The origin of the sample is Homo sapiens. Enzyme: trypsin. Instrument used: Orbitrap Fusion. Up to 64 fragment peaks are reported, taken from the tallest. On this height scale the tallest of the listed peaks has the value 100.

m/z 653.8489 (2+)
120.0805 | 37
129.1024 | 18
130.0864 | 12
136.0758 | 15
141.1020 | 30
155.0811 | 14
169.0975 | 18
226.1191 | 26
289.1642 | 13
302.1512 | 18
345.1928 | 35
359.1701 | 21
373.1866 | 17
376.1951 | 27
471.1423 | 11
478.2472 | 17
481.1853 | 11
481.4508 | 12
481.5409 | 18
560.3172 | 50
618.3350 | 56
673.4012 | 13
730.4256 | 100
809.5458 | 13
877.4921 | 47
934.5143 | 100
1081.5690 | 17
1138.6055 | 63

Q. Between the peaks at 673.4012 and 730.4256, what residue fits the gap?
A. A gap of 57.0244 fits glycine (G), residue mass 57.0215.

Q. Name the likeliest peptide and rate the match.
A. APGFGFGIAISGGR (0.99)

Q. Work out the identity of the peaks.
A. 289.1642 is y3+ | 376.1951 is y4+ | 560.3172 is y6+ | 673.4012 is y7+ | 730.4256 is y8+ | 877.4921 is y9+ | 934.5143 is y10+ | 1138.6055 is y12+ | 618.3350 is y13++ | 169.0975 is b2+ | 226.1191 is b3+ | 373.1866 is b4+ | 359.1701 is y4-NH3+ | 141.1020 is a2+ | 345.1928 is a4+ | 155.0811 is int. PG | 302.1512 is int. PGF | 120.0805 is F immonium

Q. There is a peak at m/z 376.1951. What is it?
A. m/z: 376.1951 | Ion: y4+ | Description: the last 4 residues (SGGR), charge 1+

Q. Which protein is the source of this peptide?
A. Tight junction protein 1 (TJP1, Q07157), residues 29 to 42.